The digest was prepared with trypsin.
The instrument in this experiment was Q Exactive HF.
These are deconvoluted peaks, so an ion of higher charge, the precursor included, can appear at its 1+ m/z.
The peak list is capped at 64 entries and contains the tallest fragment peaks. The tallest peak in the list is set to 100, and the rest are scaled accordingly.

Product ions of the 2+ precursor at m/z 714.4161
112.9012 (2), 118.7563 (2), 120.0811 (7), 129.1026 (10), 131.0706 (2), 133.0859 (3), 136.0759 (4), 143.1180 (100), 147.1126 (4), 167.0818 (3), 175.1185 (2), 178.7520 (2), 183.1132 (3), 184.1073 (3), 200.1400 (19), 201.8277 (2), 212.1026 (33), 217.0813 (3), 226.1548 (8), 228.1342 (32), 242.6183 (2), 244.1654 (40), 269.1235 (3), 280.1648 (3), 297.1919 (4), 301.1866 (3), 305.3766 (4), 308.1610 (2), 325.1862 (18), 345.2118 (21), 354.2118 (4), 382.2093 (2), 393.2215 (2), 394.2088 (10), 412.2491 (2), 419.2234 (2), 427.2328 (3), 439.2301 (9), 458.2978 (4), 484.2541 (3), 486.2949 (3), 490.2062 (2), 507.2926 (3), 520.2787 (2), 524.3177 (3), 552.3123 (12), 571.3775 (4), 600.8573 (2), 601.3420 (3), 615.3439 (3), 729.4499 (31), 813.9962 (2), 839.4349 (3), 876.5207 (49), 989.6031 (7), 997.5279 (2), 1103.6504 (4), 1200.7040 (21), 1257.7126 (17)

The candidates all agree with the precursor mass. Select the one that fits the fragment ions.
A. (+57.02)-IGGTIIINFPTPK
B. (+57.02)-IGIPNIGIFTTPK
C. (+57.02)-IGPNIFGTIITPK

C, (+57.02)-IGPNIFGTIITPK. b and y ion matches: 7 for A, 9 for B and 16 for C.

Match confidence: probable, 90%
Ion assignments: imm F (120.08), y1-H2O (129.10), a1 (143.12), y1 (147.11), internal PN-CO (184.11), a2 (200.14), internal PN (212.10), y2-H2O (226.15), b2 (228.13), y2 (244.17), internal GPN (269.12), a3 (297.19), b3 (325.19), y3 (345.21), internal GPNI (382.21), b4 (439.23), y4 (458.30), y9-H2O 2+ (486.29), a5 (524.32), b5 (552.31), y5 (571.38), y11 2+ (600.86), y7 (729.45), b8-H2O (839.43), y8 (876.52), y9 (989.60), y10 (1103.65), y11 (1200.70), y12 (1257.71)